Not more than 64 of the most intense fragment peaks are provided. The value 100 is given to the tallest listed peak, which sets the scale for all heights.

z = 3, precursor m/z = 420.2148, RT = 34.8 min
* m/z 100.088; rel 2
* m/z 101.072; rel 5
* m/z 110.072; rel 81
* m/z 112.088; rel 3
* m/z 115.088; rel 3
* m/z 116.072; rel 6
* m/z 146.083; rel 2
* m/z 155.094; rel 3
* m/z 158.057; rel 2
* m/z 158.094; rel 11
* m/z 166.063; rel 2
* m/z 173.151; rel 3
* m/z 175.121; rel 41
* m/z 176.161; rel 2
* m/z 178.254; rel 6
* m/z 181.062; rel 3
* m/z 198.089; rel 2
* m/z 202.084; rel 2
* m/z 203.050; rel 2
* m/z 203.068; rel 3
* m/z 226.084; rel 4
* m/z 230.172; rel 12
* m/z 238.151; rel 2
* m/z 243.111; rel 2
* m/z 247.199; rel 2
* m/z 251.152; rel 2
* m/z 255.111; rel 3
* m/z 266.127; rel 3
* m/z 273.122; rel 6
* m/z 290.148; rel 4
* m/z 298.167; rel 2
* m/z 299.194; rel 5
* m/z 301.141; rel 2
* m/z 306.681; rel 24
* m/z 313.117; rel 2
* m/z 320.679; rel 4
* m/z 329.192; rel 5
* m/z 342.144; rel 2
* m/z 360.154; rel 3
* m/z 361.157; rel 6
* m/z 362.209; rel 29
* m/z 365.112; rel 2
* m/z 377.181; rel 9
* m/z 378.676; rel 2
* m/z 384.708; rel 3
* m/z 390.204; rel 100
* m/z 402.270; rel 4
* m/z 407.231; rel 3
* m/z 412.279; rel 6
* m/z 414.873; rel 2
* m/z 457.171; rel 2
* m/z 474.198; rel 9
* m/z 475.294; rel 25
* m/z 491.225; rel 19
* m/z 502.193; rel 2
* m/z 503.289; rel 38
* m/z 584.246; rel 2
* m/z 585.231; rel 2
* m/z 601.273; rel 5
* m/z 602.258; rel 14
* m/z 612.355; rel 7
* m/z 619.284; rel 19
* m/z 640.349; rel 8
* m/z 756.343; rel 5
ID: [TMT6plex]-C[Carbamidomethyl]IHQNSDR 99%
Matched intensity: 80% | Protein match: PAS modulated sigma54 specific transcriptional regulator, Fis family (Dhaf_1727, B8FPV9) | Location: 192-199 | Taxon: Desulfitobacterium hafniense | Neutral mass: 1257.623 Da | Order taken from the database: none
Annotation: 175.121 -> y1, 290.148 -> y2, 377.181 -> y3, 491.225 -> y4, 619.284 -> y5, 756.343 -> y6, 378.676 -> y6++, 390.204 -> b1, 503.289 -> b2, 640.349 -> b3, 320.679 -> b3++, 384.708 -> b4++, 158.094 -> y1-NH3, 273.122 -> y2-NH3, 360.154 -> y3-NH3, 474.198 -> y4-NH3, 601.273 -> y5-H2O, 602.258 -> y5-NH3, 301.141 -> y5-H2O++, 362.209 -> a1, 475.294 -> a2, 612.355 -> a3, 202.084 -> NS internal, 203.068 -> SD internal, 243.111 -> QN internal, 251.152 -> IH internal, 266.127 -> HQ internal, 101.072 -> immonium Q, 110.072 -> immonium H, 112.088 -> immonium R-NH3, 230.172 -> cleaved tag

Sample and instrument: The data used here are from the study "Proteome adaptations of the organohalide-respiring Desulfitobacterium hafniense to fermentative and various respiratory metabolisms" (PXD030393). The sample was taken from Desulfitobacterium hafniense DCB-2. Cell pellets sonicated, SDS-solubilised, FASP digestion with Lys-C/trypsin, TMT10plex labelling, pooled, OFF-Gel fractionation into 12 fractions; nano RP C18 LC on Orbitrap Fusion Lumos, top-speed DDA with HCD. Experimental condition: strain: DCB-2; material: cells; extract: OFF-Gel peptide fraction; fraction: 09. Digestion of the proteins employed trypsin. Instrument: Orbitrap Fusion Lumos; fragmentation: HCD.